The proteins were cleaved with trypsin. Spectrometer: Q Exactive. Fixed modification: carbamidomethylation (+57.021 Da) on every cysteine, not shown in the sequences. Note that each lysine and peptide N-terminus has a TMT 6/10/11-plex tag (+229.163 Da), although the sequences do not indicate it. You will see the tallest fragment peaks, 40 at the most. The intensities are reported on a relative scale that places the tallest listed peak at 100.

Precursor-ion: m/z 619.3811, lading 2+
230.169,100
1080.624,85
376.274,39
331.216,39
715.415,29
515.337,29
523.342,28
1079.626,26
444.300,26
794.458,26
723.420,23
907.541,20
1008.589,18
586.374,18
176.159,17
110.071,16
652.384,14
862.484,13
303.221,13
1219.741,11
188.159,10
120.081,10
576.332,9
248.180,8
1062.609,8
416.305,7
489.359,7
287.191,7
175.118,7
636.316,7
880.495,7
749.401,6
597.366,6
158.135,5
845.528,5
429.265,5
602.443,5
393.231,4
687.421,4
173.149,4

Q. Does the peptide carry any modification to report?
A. No modification to report.

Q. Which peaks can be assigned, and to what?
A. y1 (376.274), y2 (523.342), y3 (652.384), y4 (723.420), y5 (794.458), y6 (907.541), b1 (331.216), b2 (444.300), b3 (515.337), b4 (586.374), b5 (715.415), b6 (862.484), a1 (303.221), a2 (416.305), a5 (687.421), imm F (120.081), cleaved tag (230.169)

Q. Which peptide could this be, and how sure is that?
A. TLAAEFK (firm, 99%)

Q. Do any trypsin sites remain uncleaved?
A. Missed sites: 0.

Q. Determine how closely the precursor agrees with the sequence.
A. Against the calculated m/z of 619.3815, the error is -0.6 ppm.

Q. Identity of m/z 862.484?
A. The peak at m/z 862.484 comes from b6, that is, the first 6 residues (TLAAEF), charge 1+.

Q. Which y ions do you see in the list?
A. y1, y2, y3, y4, y5 and y6.